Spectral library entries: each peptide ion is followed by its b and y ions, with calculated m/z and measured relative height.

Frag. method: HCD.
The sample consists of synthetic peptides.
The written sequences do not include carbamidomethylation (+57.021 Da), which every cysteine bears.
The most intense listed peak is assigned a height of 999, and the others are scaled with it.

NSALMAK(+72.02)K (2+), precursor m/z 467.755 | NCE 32
(147.113;999) "y1", (202.082;334) "b2", (273.119;229) "b3", (331.699;16) "y5^2", (347.229;164) "y2"
(386.203;80) "b4", (418.266;240) "y3", (517.244;16) "b5", (549.307;269) "y4", (662.391;311) "y5"
(733.428;251) "y6", (788.397;23) "b7", (820.460;67) "y7"

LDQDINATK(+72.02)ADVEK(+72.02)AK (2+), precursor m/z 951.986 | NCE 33
(147.113;107) "y1", (218.150;93) "y2", (229.118;71) "b2", (357.177;109) "b3", (418.266;115) "y3"
(472.204;200) "b4", (547.309;124) "y4", (585.288;999) "b5", (646.377;92) "y5", (761.404;114) "y6"
(832.441;190) "y7", (1032.557;105) "y8", (1133.605;147) "y9", (1204.642;151) "y10", (1318.685;257) "y11"
(1546.796;63) "y13"

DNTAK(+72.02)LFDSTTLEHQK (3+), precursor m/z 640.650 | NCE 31
(138.089;11) "y2^2", (147.113;389) "y1", (230.077;999) "b2", (271.140;26) "y4^2", (275.171;270) "y2"
(327.682;41) "y5^2", (331.125;333) "b3", (378.206;211) "y6^2", (402.162;24) "b4", (412.230;612) "y3"
(428.730;56) "y7^2", (541.273;284) "y4", (602.278;53) "b5", (603.293;81) "y10^2", (654.357;246) "y5"
(659.836;70) "y11^2", (754.859;70) "b13^2", (755.405;486) "y6", (823.389;100) "b14^2", (856.452;120) "y7"
(862.430;82) "b7", (887.418;61) "b15^2", (943.484;380) "y8", (1058.511;161) "y9", (1205.580;215) "y10"
(1318.664;14) "y11"

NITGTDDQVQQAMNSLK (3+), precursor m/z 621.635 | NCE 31
(147.113;555) "y1", (228.134;999) "b2", (260.197;186) "y2", (347.229;232) "y3", (460.237;128) "y8^2"
(461.272;374) "y4", (487.251;26) "b5", (573.800;12) "y10^2", (592.312;469) "y5", (663.349;570) "y6"
(717.305;78) "b7", (739.351;31) "y13^2", (791.408;459) "y7", (818.386;84) "y15^2", (845.364;322) "b8"
(919.467;642) "y8", (944.432;80) "b9", (1018.535;176) "y9", (1146.594;12) "y10", (1261.620;12) "y11"
(1477.695;9) "y13", (1534.717;9) "y14"

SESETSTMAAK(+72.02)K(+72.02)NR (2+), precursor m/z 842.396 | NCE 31
(175.119;999) "y1", (217.082;852) "b2", (289.162;299) "y2", (304.114;264) "b3", (433.157;117) "b4"
(489.278;396) "y3", (534.204;76) "b5", (598.261;5) "b11^2", (621.236;11) "b6", (626.322;7) "y10^2"
(689.394;471) "y4", (698.319;16) "b12^2", (722.284;32) "b7", (760.431;795) "y5", (831.468;981) "y6"
(853.324;3) "b8", (924.362;19) "b9", (962.509;531) "y7", (1063.556;501) "y8", (1150.589;657) "y9"
(1251.636;438) "y10", (1380.679;108) "y11", (1467.711;125) "y12"